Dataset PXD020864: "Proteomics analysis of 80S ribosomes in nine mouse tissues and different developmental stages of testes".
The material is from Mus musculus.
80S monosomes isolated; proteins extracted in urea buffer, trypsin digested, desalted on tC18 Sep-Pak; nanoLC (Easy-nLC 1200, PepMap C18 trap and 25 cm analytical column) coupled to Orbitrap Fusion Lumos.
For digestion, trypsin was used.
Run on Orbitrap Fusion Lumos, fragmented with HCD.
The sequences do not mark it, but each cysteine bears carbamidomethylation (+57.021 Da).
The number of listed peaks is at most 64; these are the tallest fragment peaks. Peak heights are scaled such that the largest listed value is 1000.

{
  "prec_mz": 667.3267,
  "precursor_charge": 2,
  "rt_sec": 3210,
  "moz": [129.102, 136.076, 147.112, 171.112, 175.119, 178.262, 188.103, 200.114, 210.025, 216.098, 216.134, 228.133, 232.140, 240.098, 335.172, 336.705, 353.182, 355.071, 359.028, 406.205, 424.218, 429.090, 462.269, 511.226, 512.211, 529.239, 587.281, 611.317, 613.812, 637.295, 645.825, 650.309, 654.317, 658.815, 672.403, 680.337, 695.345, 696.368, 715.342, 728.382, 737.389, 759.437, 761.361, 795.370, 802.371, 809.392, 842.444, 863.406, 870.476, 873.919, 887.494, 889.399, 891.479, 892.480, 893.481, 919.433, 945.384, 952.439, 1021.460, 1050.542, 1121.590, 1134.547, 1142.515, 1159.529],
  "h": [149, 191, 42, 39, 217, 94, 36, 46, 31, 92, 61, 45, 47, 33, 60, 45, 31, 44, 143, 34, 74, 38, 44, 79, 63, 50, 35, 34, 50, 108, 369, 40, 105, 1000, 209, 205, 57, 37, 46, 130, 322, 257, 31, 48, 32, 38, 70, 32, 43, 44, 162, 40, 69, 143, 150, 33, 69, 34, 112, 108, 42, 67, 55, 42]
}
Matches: {"(carb)-RLPEDLYNDR": "probable"}
Share of listed intensity explained: 36%
Bonds covered: 5 of 9
Protein match: Cytochrome b-c1 complex subunit 7 (Uqcrb, Q9D855)
Precursor neutral mass: 1332.639 Da
Peak annotations:
136.08  immonium Y
175.12  y_1
200.11  b_1
511.23  y_8^2+
637.30  b_5-NH3
654.32  b_5
658.82  precursor-NH3^2+
680.34  y_5
795.37  y_6
1021.46  y_8
1134.55  y_9
1142.52  b_9-NH3
1159.53  b_9